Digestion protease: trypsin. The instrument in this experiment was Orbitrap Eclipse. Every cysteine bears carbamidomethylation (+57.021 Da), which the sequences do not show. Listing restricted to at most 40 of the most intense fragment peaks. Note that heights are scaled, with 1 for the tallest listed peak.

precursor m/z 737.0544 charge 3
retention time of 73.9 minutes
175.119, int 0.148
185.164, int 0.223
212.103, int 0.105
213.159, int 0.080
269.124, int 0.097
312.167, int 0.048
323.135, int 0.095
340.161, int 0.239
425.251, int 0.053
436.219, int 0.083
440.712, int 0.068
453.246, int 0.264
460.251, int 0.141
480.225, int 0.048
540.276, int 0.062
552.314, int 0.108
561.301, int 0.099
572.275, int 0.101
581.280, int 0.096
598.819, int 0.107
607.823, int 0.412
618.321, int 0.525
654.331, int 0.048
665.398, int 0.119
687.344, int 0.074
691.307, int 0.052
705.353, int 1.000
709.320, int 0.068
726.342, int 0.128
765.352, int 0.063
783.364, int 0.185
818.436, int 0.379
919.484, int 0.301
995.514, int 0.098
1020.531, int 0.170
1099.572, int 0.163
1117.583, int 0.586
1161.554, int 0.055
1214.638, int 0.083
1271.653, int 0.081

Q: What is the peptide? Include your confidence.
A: VLPNGAISADGPPTTLSGTGIDR
Posterior probability: 99%

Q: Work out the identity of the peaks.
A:
705.35,y7
1117.58,y11
618.32,y6
607.82,y12(2+)
818.44,y8
919.48,y9
453.25,int PNGAI
340.16,int PNGA
185.16,a2
1020.53,y10
1099.57,y11-H2O
175.12,y1
460.25,y4
665.40,b7
552.31,b6
598.82,y12-H2O(2+)
212.10,int PN
561.30,y5
995.51,b11
269.12,int PNG
1214.64,y12
1271.65,y13
213.16,b2
687.34,y7-H2O
540.28,int PNGAIS